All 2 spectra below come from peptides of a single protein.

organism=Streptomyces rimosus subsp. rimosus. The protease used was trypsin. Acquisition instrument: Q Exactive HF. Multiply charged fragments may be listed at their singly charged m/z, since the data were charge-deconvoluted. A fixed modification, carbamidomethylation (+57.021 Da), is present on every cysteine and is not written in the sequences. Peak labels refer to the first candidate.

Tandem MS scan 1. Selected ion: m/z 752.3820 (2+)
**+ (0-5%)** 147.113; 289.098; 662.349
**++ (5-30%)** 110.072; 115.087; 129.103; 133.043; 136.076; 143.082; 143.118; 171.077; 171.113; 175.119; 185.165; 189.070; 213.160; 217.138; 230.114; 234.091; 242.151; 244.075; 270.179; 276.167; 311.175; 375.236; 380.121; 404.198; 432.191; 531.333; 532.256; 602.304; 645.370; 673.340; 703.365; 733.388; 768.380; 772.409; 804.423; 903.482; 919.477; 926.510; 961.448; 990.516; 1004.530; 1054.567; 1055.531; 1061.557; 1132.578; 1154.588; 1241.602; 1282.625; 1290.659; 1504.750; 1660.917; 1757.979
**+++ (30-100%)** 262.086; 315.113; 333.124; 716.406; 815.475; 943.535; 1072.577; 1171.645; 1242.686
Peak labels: 175.119 (y1 +R); 375.236 (y3 +SI); 645.370 (y6 +NGV); 716.406 (y7 +A); 815.475 (y8 +V); 943.535 (y9 +Q); 1072.577 (y10 +E); 1171.645 (y11 +V); 1242.686 (y12 +A); 262.086 (b2 +CT); 333.124 (b3 +A); 432.191 (b4 +V); 926.510 (y9-NH3); 1054.567 (y10-H2O); 244.075 (b2-H2O); 315.113 (b3-H2O); 133.043 (a1); 234.091 (a2); 404.198 (a4); 143.118 (AV-CO internal); 171.113 (AV internal)
Best match: CTAVEQVANGVSIR
ID confidence: 0.99

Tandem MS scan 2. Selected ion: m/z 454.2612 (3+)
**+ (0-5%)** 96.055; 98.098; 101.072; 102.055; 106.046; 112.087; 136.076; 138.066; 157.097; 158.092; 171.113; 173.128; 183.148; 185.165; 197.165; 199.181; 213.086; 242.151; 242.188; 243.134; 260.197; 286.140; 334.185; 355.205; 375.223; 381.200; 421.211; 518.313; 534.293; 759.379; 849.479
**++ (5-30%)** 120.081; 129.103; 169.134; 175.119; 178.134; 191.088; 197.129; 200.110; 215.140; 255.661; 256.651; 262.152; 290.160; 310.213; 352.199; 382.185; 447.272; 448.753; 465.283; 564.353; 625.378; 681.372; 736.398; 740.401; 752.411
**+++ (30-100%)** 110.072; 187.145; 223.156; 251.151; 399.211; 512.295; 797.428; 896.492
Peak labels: 175.119 (y1 +R); 262.152 (y2 +S); 399.211 (y3 +H); 200.110 (y3++); 512.295 (y4 +L); 256.651 (y4++); 625.378 (y5 +I); 740.401 (y6 +D); 797.428 (y7 +G); 896.492 (y8 +V); 448.753 (y8++); 251.151 (b2 +HI); 352.199 (b3 +T); 465.283 (b4 +I); 564.353 (b5 +V); 736.398 (b7 +GD); 849.479 (b8 +I); 158.092 (y1-NH3); 381.200 (y3-H2O); 382.185 (y3-NH3); 334.185 (b3-H2O); 447.272 (b4-H2O); 223.156 (a2); 129.103 (VG-CO internal); 157.097 (VG internal); 187.145 (IT-CO internal); 197.129 (IT-H2O internal); 215.140 (IT internal); 286.140 (GDI internal); 110.072 (imm H); 112.087 (imm R-NH3)
Best match: HITIVGDILHSR
ID confidence: 0.99

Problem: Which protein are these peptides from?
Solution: Aspartate carbamoyltransferase (pyrB, A0ABY3ZA94).

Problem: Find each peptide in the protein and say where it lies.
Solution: HITIVGDILHSR (162-173), CTAVEQVANGVSIR (286-299).

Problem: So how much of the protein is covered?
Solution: The peptides include 26 of the 328 residues of the protein (8%).